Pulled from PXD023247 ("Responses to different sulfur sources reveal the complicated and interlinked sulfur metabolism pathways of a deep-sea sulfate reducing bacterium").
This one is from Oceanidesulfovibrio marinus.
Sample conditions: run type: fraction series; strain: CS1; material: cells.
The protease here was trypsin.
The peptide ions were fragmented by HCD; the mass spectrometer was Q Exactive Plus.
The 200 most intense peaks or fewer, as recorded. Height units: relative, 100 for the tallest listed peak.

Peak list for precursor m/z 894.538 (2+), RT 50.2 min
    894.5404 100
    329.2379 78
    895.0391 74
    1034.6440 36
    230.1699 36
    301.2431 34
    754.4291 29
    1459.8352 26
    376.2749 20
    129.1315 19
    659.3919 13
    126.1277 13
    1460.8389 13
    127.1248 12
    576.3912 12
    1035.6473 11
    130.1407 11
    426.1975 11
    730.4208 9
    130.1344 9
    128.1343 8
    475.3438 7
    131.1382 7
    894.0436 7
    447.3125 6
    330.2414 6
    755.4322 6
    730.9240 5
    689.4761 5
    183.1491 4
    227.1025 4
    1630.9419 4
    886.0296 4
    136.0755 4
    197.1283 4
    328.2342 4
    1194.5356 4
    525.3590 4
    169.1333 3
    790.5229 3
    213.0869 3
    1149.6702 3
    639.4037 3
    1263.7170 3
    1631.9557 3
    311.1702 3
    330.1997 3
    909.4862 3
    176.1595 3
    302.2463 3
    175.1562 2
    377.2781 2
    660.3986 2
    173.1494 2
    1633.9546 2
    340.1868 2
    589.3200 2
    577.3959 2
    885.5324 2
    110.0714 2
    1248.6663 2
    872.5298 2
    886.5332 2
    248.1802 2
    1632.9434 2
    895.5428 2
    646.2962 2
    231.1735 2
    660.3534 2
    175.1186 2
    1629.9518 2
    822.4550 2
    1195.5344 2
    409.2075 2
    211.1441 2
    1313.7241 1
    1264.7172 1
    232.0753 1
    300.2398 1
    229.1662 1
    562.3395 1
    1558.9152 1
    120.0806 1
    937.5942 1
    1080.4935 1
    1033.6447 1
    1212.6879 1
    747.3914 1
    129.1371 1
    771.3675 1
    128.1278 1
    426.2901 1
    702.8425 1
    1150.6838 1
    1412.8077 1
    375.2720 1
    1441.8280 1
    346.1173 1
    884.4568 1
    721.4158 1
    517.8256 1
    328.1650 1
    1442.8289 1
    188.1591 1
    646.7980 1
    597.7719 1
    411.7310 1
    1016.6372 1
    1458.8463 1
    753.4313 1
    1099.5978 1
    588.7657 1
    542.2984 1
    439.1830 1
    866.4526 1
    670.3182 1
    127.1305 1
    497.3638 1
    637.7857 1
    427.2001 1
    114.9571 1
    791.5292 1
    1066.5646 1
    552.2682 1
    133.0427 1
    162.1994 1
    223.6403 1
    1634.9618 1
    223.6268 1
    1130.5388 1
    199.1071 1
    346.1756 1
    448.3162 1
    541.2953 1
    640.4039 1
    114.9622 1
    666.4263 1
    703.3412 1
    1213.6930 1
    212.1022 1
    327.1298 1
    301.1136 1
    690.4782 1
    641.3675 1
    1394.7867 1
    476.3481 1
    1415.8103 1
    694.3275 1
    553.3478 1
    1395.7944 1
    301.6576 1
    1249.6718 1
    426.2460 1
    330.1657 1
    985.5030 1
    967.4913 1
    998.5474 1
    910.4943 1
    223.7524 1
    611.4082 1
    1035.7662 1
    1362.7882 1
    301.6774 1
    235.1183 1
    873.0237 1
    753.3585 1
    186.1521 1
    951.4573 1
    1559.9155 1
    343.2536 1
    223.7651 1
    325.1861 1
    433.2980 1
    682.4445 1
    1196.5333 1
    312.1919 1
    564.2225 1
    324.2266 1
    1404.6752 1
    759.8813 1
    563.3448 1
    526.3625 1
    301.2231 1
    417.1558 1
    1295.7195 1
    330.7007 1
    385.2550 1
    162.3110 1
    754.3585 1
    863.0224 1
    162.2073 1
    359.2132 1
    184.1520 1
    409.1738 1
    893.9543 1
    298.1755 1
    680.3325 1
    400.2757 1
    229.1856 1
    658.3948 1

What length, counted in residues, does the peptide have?
Length: 12 residues.

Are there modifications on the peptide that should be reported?
Yes, the peptide has a TMT 6/10/11-plex tag on the N-terminus and a TMT 6/10/11-plex tag on K12.

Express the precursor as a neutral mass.
The neutral mass is 1787.061 Da, from (m/z − 1.00728) × 2.

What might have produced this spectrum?
[TMT6plex]-VPVNDPFTLTVK[TMT6plex]
Reliability: very high

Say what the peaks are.
120.0806 = immonium F; 126.1277 = tag reporter; 127.1248 = tag reporter; 127.1305 = tag reporter; 128.1278 = tag reporter; 128.1343 = tag reporter; 129.1315 = tag reporter; 129.1371 = tag reporter; 130.1344 = tag reporter; 130.1407 = tag reporter; 131.1382 = tag reporter; 169.1333 = PV-CO internal; 197.1283 = PV internal; 213.0869 = DP internal; 230.1699 = whole tag; 231.1735 = whole tag isotope; 301.2431 = a1; 302.2463 = a1 isotope; 311.1702 = PVN internal; 327.1298 = NDP internal; 328.1650 = PFT-H2O internal; 329.2379 = b1; 330.2414 = b1 isotope; 346.1756 = PFT internal; 376.2749 = y1; 377.2781 = y1 isotope; 426.1975 = PVND internal; 426.2901 = b2; 427.2001 = PVND internal isotope; 475.3438 = y2; 476.3481 = y2 isotope; 497.3638 = a3; 517.8256 = y7++; 525.3590 = b3; 526.3625 = b3 isotope; 576.3912 = y3; 577.3959 = y3 isotope; 611.4082 = a4; 639.4037 = b4; 640.4039 = b4 isotope; 670.3182 = PVNDPF internal; 689.4761 = y4; 690.4782 = y4 isotope; 721.4158 = y11-H2O++; 730.4208 = y11++; 730.9240 = y11++ isotope; 754.4291 = b5; 755.4322 = b5 isotope; 790.5229 = y5; 791.5292 = y5 isotope; 885.5324 = parent-H2O++; 886.0296 = parent-NH3++; 886.5332 = parent-NH3++ isotope; 894.5404 = parent++; 895.0391 = parent++ isotope; 895.5428 = parent++ 2nd isotope; 937.5942 = y6; 998.5474 = b7; 1016.6372 = y7-H2O; 1034.6440 = y7; 1035.6473 = y7 isotope; 1099.5978 = b8; 1149.6702 = y8; 1212.6879 = b9; 1213.6930 = b9 isotope; 1263.7170 = y9; 1264.7172 = y9 isotope; 1295.7195 = b10-H2O; 1313.7241 = b10; 1362.7882 = y10; 1394.7867 = b11-H2O; 1395.7944 = b11-H2O isotope; 1412.8077 = b11; 1441.8280 = y11-H2O; 1442.8289 = y11-H2O isotope; 1459.8352 = y11; 1460.8389 = y11 isotope

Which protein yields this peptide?
PilZ domain-containing protein (DQK91_01735, A0A6P1ZQ80), residues 90 to 101 (shared; other genes: 1).

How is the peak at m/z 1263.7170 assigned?
m/z: 1263.7170 | Ion: y9 | Description: the last 9 residues (NDPFTLTVK), charge 1+

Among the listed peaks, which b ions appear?
b1, b2, b3, b4, b5, b7, b8, b9, b10 and b11.

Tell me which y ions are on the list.
y1, y2, y3, y4, y5, y6, y7, y8, y9, y10 and y11.